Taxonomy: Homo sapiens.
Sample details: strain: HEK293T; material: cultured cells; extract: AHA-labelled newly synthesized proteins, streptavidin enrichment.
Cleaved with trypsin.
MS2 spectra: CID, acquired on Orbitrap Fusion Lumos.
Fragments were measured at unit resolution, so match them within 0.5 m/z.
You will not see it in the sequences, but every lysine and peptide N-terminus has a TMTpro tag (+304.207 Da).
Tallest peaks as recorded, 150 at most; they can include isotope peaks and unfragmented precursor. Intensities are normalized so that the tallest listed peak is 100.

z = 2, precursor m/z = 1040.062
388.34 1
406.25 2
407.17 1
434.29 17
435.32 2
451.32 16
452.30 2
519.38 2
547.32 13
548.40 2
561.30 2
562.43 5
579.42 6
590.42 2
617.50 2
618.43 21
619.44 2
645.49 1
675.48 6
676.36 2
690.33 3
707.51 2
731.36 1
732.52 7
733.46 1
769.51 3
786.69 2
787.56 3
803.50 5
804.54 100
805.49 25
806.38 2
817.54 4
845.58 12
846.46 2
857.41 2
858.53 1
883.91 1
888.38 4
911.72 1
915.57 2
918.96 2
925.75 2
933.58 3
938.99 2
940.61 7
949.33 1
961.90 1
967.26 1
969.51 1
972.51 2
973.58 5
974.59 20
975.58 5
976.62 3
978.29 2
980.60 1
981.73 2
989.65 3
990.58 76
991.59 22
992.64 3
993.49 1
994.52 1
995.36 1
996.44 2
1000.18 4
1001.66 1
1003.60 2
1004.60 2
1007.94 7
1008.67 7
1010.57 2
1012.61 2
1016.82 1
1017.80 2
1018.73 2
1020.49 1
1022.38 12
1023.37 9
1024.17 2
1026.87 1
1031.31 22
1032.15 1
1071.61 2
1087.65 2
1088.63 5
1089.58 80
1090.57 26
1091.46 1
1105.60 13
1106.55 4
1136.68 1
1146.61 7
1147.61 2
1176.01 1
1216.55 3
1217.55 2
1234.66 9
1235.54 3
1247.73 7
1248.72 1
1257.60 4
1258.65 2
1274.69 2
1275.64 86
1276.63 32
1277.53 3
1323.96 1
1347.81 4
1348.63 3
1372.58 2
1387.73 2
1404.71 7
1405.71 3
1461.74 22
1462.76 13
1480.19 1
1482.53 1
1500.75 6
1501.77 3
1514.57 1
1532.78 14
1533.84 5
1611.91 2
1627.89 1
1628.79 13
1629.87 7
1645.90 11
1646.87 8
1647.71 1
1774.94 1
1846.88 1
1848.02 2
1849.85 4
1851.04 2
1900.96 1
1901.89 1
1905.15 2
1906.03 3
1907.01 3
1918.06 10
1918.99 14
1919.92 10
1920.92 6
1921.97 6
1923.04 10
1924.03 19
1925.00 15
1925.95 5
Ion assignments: 406.25 (a_1) | 434.29 (b_1) | 435.32 (b_1 M+1) | 451.32 (y_1) | 452.30 (y_1 M+1) | 547.32 (b_2) | 548.40 (b_2 M+1) | 561.30 (y_2-H2O) | 562.43 (y_2-NH3) | 579.42 (y_2) | 618.43 (b_3) | 619.44 (b_3 M+1) | 675.48 (b_4) | 676.36 (b_4 M+1) | 707.51 (y_3) | 732.52 (b_5) | 733.46 (b_5 M+1) | 787.56 (y_4-NH3) | 804.54 (y_4) | 805.49 (y_4 M+1) | 817.54 (a_6) | 845.58 (b_6) | 846.46 (b_6 M+1) | 915.57 (y_5-H2O) | 933.58 (y_5) | 972.51 (y_6-H2O) | 973.58 (y_6-NH3) | 974.59 (b_7) | 975.58 (b_7 M+1) | 990.58 (y_6) | 991.59 (y_6 M+1) | 1031.31 (p-H2O++) | 1088.63 (y_7-NH3) | 1089.58 (b_8) | 1090.57 (b_8 M+1) | 1105.60 (y_7) | 1106.55 (y_7 M+1) | 1146.61 (b_9) | 1147.61 (b_9 M+1) | 1216.55 (y_8-H2O) | 1217.55 (y_8-H2O M+1) | 1234.66 (y_8) | 1235.54 (y_8 M+1) | 1247.73 (a_10) | 1257.60 (b_10-H2O) | 1258.65 (b_10-H2O M+1) | 1275.64 (b_10) | 1276.63 (b_10 M+1) | 1347.81 (y_9) | 1348.63 (y_9 M+1) | 1372.58 (b_11) | 1404.71 (y_10) | 1405.71 (y_10 M+1) | 1461.74 (y_11) | 1462.76 (y_11 M+1) | 1500.75 (b_12) | 1501.77 (b_12 M+1) | 1532.78 (y_12) | 1533.84 (y_12 M+1) | 1628.79 (b_13) | 1629.87 (b_13 M+1) | 1645.90 (y_13) | 1646.87 (y_13 M+1)
Best hit: ELAGGLEDGEPQQK
Confidence in the match: 99%
Other possibilities: none found
PTMs: only the fixed ones
Intensity explained: 75%
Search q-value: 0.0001
Species: Homo sapiens
Precursor neutral mass: 2078.109 Da
Stretches of unproven order: none